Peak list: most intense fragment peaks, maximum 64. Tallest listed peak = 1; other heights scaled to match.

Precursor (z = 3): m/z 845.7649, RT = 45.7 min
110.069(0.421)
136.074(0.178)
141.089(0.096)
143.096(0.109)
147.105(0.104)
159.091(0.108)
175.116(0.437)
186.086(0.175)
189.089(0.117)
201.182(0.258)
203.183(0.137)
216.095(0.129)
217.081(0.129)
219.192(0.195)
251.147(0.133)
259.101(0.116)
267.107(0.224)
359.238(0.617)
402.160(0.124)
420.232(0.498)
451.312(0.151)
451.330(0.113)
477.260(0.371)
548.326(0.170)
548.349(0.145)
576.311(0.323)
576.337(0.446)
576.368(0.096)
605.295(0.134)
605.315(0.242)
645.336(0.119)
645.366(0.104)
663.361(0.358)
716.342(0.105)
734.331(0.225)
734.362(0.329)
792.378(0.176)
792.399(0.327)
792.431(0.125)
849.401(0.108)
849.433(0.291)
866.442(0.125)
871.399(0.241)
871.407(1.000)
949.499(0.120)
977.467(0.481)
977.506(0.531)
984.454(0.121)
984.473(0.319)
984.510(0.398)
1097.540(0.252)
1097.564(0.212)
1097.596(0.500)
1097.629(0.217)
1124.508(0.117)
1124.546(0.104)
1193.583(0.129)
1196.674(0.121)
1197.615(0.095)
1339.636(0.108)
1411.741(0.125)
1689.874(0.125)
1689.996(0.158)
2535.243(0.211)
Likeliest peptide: [iTRAQ8plex]-DGVSEGQFSQVLLHEMDAIR 99%
PTMs: an iTRAQ 8-plex tag on the N-terminus
Mass error: -0.5 ppm
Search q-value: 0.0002
Measured neutral mass: 2534.273 Da
Stretches of unproven order: S9-Q10, M16-D17, A18-I19
What each peak is: 110.069 imm(H), 175.116 y1, 186.086 internal GQ, 189.089 internal SE-CO, 216.095 internal SQ, 217.081 internal SE, 251.147 internal LH, 267.107 internal HE, 359.238 y3, 402.160 internal SEGQ, 420.232 b1, 477.260 b2, 548.326 a3, 576.337 b3, 605.315 y5, 663.361 b4, 716.342 y6-H2O, 734.362 y6, 792.399 b5, 849.433 b6, 871.407 y7, 977.467 b7, 984.510 y8, 1097.564 y9, 1124.546 b8, 1193.583 b9-H2O, 1339.636 b10, 1411.741 y12

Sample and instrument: The sample was prepared from Arachis hypogaea. The sample: run type: fraction series; material: shell; extract: high-pH reversed-phase peptide fraction; itraq channels: mixed treatment conditions. The proteins had been digested by trypsin. MS/MS acquired on TripleTOF 5600.